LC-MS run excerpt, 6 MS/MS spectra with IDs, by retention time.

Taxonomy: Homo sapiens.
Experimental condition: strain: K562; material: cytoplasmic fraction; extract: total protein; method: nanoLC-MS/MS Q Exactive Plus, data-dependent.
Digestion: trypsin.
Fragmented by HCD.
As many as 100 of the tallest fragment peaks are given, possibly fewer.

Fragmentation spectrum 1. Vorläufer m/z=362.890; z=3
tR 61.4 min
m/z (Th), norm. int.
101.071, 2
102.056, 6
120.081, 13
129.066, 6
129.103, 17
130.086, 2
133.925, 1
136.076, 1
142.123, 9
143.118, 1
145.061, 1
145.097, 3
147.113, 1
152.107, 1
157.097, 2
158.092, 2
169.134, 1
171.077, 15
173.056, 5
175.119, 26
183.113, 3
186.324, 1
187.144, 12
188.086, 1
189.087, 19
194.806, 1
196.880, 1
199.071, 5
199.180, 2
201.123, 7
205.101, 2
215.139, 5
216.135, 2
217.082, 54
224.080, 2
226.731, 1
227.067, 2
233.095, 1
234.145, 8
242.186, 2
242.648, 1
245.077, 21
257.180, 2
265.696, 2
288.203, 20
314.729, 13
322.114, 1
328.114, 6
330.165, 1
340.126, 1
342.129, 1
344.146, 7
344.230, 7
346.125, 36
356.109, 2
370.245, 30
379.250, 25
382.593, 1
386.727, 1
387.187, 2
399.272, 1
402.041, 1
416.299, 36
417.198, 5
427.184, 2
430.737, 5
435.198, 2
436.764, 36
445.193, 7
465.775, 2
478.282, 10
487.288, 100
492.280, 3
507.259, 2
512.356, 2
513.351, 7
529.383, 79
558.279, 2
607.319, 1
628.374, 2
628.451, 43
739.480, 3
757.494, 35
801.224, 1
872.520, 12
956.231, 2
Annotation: 175.119 y1 +R, 288.203 y2 +L, 416.299 y3 +K, 529.383 y4 +L, 628.451 y5 +V, 314.729 y5²⁺, 757.494 y6 +E, 379.250 y6²⁺, 872.520 y7 +D, 436.764 y7²⁺, 487.288 y8²⁺ +T, 215.139 b2 +IT, 330.165 b3 +D, 558.279 b5 +EV, 158.092 y1-NH3, 399.272 y3-NH3, 512.356 y4-NH3, 739.480 y6-H2O, 370.245 y6-H2O²⁺, 478.282 y8-H2O²⁺, 187.144 a2, 189.087 int(TD-CO), 199.071 int(TD-H2O), 217.082 int(TD), 227.067 int(DE-H2O), 242.186 int(LK), 245.077 int(DE), 328.114 int(TDE-H2O), 344.146 int(DEV), 346.125 int(TDE), 445.193 int(TDEV), 102.056 imm. E
What it could be:
#1 ITDEVLKLR - 99%
Mods: none; Theoretical neutral mass: 1085.6445 Da; Backbone bonds with an ion: 8 of 8; Stretches of unproven order: none

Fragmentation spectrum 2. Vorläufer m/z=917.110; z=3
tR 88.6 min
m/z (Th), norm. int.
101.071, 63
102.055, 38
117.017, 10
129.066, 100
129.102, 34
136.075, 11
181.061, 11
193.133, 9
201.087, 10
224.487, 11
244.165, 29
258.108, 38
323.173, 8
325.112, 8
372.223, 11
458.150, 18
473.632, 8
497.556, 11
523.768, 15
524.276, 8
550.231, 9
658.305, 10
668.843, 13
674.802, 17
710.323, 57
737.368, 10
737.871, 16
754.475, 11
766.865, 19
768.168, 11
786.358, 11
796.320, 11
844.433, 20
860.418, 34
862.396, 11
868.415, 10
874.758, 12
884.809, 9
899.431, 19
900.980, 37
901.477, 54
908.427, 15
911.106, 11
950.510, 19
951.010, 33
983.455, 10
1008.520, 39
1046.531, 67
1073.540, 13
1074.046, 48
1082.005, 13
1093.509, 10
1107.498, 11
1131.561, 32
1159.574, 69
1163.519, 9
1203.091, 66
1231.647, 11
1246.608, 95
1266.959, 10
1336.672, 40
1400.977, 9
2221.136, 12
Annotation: 244.165 y2 +PK, 372.223 y3 +Q, 1336.672 y12, 668.843 y12²⁺, 737.368 y13²⁺ +H, 844.433 y15²⁺ +LT, 900.980 y16²⁺ +L, 950.510 y17²⁺ +V, 1073.540 y19²⁺ +MD, 1159.574 y21²⁺ +GD, 1203.091 y22²⁺ +S, 1246.608 y23²⁺ +S, 129.066 b2 +GA, 258.108 b3 +E, 129.102 y1-H2O, 101.071 a2, 911.106 precursor-H2O³⁺, 201.087 int(AE), 102.055 imm. E, 737.871 y13²⁺ iso1, 901.477 y16²⁺ iso1, 951.010 y17²⁺ iso1
What it could be:
#1 GAESSGDMDVLLTHPSFTSESTKQPK - 90%
Mods: none; Theoretical neutral mass: 2748.2912 Da; Backbone bonds with an ion: 12 of 25; Stretches of unproven order: G1-A2, G6-D7, M8-D9, L12-T13, P15-K23, P25-K26

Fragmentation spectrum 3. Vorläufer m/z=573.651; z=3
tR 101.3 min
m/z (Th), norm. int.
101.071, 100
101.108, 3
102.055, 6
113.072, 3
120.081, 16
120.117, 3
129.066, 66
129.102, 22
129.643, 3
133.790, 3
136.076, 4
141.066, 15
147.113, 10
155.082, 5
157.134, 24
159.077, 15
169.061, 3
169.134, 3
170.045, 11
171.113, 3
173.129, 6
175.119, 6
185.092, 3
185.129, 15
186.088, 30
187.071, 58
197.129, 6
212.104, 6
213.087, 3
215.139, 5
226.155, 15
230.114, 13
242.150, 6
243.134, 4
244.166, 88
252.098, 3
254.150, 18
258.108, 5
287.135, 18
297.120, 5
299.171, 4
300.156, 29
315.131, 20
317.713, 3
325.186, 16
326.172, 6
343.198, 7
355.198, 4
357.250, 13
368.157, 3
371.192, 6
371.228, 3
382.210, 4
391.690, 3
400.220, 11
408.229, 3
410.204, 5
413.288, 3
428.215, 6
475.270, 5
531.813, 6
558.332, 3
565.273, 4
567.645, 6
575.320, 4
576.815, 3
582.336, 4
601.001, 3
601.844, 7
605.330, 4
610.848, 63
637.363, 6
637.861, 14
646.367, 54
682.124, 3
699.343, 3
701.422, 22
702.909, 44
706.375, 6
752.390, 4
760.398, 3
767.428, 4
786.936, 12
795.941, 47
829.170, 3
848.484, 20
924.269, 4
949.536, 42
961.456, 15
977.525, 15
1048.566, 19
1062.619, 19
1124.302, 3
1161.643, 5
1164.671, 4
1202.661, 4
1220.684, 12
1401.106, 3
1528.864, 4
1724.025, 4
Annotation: 147.113 y1 +K, 244.166 y2 +P, 357.250 y3 +L, 701.422 y6 +SKE, 848.484 y7 +F, 949.536 y8 +T, 475.270 y8²⁺, 1062.619 y9 +L, 531.813 y9²⁺, 582.336 y10²⁺ +T, 1220.684 y11 +G, 610.848 y11²⁺, 646.367 y12²⁺ +A, 702.909 y13²⁺ +L, 767.428 y14²⁺ +E, 795.941 y15²⁺ +G, 129.066 b2 +GA, 186.088 b3 +G, 315.131 b4 +E, 428.215 b5 +L, 129.102 y1-H2O, 226.155 y2-H2O, 601.844 y11-H2O²⁺, 637.363 y12-H2O²⁺, 786.936 y15-H2O²⁺, 297.120 b4-H2O, 410.204 b5-H2O, 752.390 b9-H2O, 101.071 a2, 287.135 a4, 400.220 a5, 567.645 precursor-H2O³⁺, 141.066 int(GT-H2O), 157.134 int(LA-CO), 159.077 int(GT), 169.061 int(GE-H2O), 185.129 int(LA), 187.071 int(GE), 197.129 int(TL-H2O), 212.104 int(AGT-H2O), 215.139 int(TL), 230.114 int(AGT), 242.150 int(LAG), 243.134 int(EL), 258.108 int(AGE), 300.156 int(GEL), 343.198 int(LAGT), 371.192 int(AGEL), 371.228 int(KEL), 101.108 imm. K, 102.055 imm. E, 120.081 imm. F
What it could be:
#1 GAGELAGTLTFSKELPK - 99%
Mods: none; Theoretical neutral mass: 1717.9251 Da; Backbone bonds with an ion: 13 of 16; Stretches of unproven order: G1-A2, S12-E14

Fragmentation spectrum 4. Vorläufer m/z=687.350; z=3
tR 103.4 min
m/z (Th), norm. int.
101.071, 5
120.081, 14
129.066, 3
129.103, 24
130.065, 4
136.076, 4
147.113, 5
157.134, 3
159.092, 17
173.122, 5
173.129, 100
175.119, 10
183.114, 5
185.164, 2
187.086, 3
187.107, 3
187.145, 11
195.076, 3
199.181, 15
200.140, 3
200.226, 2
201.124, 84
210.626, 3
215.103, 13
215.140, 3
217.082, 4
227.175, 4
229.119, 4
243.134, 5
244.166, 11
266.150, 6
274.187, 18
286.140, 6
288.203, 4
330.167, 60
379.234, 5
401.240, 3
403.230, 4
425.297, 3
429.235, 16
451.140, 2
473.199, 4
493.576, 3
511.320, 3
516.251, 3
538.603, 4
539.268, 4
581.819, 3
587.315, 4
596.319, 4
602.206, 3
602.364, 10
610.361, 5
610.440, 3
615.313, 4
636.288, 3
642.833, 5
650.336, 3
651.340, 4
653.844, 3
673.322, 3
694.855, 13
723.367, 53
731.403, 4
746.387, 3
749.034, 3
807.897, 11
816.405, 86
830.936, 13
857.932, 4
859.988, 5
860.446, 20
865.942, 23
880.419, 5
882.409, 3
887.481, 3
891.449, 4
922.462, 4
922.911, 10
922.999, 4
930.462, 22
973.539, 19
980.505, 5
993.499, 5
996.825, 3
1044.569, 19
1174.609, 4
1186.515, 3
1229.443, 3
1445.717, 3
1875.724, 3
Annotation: 175.119 y1 +R, 274.187 y2 +V, 403.230 y3 +E, 602.364 y5 +AK, 731.403 y6 +E, 860.446 y7 +E, 973.539 y8 +L, 1044.569 y9 +A, 587.315 y10²⁺ +E, 651.340 y11²⁺ +Q, 694.855 y12²⁺ +S, 1445.717 y13 +G, 723.367 y13²⁺, 816.405 y14²⁺ +W, 865.942 y15²⁺ +V, 930.462 y16²⁺ +E, 201.124 b2 +SL, 330.167 b3 +E, 429.235 b4 +V, 615.313 b5 +W, 642.833 y11-NH3²⁺, 807.897 y14-NH3²⁺, 183.114 b2-H2O, 173.129 a2, 401.240 a4, 200.140 int(AK), 215.140 int(LE-CO), 229.119 int(EV), 243.134 int(LE), 101.071 imm. Q, 159.092 imm. W
What it could be:
#1 SLEVWGSQEALEEAKEVR - 99%
Mods: none; Theoretical neutral mass: 2059.0222 Da; Backbone bonds with an ion: 15 of 17; Stretches of unproven order: S1-L2, A14-K15

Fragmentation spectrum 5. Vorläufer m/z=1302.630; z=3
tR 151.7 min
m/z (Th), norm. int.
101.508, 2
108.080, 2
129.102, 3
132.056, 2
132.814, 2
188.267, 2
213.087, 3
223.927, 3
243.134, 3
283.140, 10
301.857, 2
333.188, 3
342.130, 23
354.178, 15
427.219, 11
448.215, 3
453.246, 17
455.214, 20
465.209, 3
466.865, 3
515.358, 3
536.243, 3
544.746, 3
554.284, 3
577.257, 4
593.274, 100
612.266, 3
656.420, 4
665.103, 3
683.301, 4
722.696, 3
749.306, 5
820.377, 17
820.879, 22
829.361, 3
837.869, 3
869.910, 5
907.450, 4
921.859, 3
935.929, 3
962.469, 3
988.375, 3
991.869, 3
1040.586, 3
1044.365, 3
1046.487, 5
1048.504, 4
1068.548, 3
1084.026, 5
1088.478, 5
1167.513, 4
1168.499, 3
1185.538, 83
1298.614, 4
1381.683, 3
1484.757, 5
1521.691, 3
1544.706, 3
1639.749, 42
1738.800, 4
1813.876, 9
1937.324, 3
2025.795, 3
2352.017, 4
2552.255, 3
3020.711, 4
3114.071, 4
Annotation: 333.188 y3 +ASR, 448.215 y4 +D, 577.257 y5 +E, 749.306 y7 +GD, 1088.478 y10 +PLE, 544.746 y10²⁺, 1185.538 y11 +P, 593.274 y11²⁺, 1298.614 y12 +I, 1639.749 y15 +PDE, 820.377 y15²⁺, 1738.800 y16 +V, 869.910 y16²⁺, 1046.487 y20²⁺, 656.420 b6, 1484.757 b14, 1813.876 b17 +AEE, 907.450 b17²⁺, 1048.504 b20²⁺ +PNA, 1084.026 b21²⁺ +A, 536.243 y10-NH3²⁺, 1167.513 y11-H2O, 1168.499 y11-NH3, 213.087 int(PD), 243.134 int(EI), 283.140 int(PNA), 342.130 int(PDE), 354.178 int(PNAA), 453.246 int(PNAAV), 455.214 int(PDEI), 820.879 y15²⁺ iso1
What it could be:
#1 MIKLGLGIDEDEVAAEEPNAAVPDEIPPLEGDEDASR via the M+1 peak - 90%
Mods: none; Theoretical neutral mass: 3903.8572 Da; Backbone bonds with an ion: 13 of 36; Stretches of unproven order: M1-L6, G7-A14, A15-E17, P18-A20, P23-E25, P28-E30, G31-D32, A35-R37

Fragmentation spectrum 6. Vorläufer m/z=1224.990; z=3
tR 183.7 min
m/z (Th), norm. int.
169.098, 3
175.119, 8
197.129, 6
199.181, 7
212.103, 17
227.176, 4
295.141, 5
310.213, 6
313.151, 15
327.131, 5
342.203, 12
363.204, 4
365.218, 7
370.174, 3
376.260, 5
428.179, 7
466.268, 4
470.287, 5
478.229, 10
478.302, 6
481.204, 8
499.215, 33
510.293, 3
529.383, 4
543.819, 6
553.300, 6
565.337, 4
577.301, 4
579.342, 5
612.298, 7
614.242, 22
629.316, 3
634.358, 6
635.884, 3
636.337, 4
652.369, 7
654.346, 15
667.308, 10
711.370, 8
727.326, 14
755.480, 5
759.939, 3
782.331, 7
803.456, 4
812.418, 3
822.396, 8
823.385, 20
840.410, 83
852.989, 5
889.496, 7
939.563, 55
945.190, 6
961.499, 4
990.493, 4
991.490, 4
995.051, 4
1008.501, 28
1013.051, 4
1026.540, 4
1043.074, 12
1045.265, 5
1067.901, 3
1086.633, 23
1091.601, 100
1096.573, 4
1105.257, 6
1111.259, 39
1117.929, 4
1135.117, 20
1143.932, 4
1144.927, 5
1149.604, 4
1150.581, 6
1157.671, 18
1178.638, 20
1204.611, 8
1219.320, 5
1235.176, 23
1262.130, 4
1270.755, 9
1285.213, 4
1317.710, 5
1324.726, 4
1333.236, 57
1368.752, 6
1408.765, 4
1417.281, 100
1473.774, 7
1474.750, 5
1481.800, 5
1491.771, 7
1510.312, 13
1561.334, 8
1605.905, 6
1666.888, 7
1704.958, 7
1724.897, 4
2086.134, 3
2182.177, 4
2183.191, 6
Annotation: 175.119 y1 +R, 529.383 y4 +KLL, 755.480 y6 +PE, 939.563 y8 +PS, 470.287 y8²⁺, 1086.633 y9 +F, 543.819 y9²⁺, 1157.671 y10 +A, 579.342 y10²⁺, 1270.755 y11 +L, 635.884 y11²⁺, 759.939 y13²⁺ +TF, 1605.905 y14 +S, 803.456 y14²⁺, 1704.958 y15 +V, 852.989 y15²⁺, 1043.074 y19²⁺, 2182.177 y20 +P, 1091.601 y20²⁺, 1135.117 y21²⁺ +S, 1178.638 y22²⁺ +S, 1235.176 y23²⁺ +L, 1333.236 y25²⁺ +PV, 1368.752 y26²⁺ +A, 1417.281 y27²⁺ +P, 1481.800 y28²⁺ +E, 1510.312 y29²⁺ +G, 1111.259 y32³⁺ +PNT, 1149.604 y33³⁺ +D, 227.176 b2 +IL, 342.203 b3 +D, 553.300 b5 +PN, 654.346 b6 +T, 711.370 b7 +G, 840.410 b8 +E, 1008.501 b10 +PA, 1317.710 b13 +PVL, 1491.771 b15 +SS, 1324.726 y25-NH3²⁺, 1408.765 y27-NH3²⁺, 636.337 b6-H2O, 822.396 b8-H2O, 823.385 b8-NH3, 990.493 b10-H2O, 1474.750 b15-NH3, 199.181 a2, 812.418 a8, 1219.320 precursor-NH3³⁺, 169.098 int(PA), 197.129 int(PV), 212.103 int(PN), 295.141 int(PNT-H2O), 310.213 int(PVL), 313.151 int(PNT), 327.131 int(DPN), 363.204 int(PPPA), 365.218 int(PAPV), 370.174 int(PNTG), 428.179 int(DPNT), 478.229 int(PPPAD), 478.302 int(PAPVL), 499.215 int(PNTGE), 565.337 int(PAPVLS), 577.301 int(PPPADV), 652.369 int(PSPEKL), 991.490 b10-H2O iso1, 2183.191 y20 iso1
What it could be:
#1 ILDPNTGEPAPVLSSPPPADVSTFLAFPSPEKLLR - 99%
Mods: none; Theoretical neutral mass: 3671.9451 Da; Backbone bonds with an ion: 23 of 34; Stretches of unproven order: P4-N5, P11-V12, P17-D20, T23-F24, P28-S29, P30-E31, K32-L34